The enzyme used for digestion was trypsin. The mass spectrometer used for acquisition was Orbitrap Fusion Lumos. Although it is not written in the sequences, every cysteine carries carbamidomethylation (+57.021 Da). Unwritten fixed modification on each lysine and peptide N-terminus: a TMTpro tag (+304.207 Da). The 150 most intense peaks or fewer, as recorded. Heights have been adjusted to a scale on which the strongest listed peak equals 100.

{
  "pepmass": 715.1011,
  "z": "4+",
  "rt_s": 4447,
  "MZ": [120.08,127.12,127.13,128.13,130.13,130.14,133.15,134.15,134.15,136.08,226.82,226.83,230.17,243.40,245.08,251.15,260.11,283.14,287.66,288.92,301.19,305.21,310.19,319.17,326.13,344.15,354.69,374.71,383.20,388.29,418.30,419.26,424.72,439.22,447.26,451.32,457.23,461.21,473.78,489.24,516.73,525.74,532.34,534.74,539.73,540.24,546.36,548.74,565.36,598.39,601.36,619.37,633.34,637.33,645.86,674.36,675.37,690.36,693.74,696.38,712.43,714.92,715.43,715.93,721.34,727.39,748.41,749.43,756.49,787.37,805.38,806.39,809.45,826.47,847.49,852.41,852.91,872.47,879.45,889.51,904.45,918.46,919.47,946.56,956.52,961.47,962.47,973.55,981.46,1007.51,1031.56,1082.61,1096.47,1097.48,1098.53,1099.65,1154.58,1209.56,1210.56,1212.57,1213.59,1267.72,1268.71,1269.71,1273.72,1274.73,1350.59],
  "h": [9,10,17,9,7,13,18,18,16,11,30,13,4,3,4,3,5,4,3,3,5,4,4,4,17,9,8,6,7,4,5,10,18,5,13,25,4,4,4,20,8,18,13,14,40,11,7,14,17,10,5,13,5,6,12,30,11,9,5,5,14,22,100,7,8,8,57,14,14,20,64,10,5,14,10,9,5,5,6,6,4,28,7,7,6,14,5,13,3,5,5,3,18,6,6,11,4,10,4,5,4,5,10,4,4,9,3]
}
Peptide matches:
#1 NLSEMQFYVTQNHGTEPPFTGR 0.99
Modified residues: only the fixed ones; Elemental formula: C120[13C]7H190N32[15N]2O39S; Precursor mass error: -2.5 ppm; Backbone bonds with an ion: 13 of 21; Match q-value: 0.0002; Residues whose order the peaks leave open: Y8-V9, T10-Q11, T15-E16, P17-R22
Labelled peaks: 748.41 = b4 | 674.36 = y6 | 134.15 = reporter | 133.15 = reporter | 127.13 = reporter | 134.15 = reporter | 961.47 = y9 | 532.34 = b2 | 130.14 = reporter | 619.37 = b3 | 136.08 = Y immonium | 675.37 = y6 isotope | 419.26 = b1 | 127.12 = reporter | 120.08 = F immonium | 128.13 = reporter | 852.41 = y15^2 | 721.34 = y13^2 | 130.13 = reporter | 879.45 = b5 | 1098.53 = y10 | 1212.57 = y11 | 852.91 = y15^2 isotope | 962.47 = y9 isotope | 601.36 = b3-H2O | 1007.51 = b6 | 904.45 = y8 | 305.21 = whole tag | 1154.58 = b7 | 981.46 = y17-NH3^2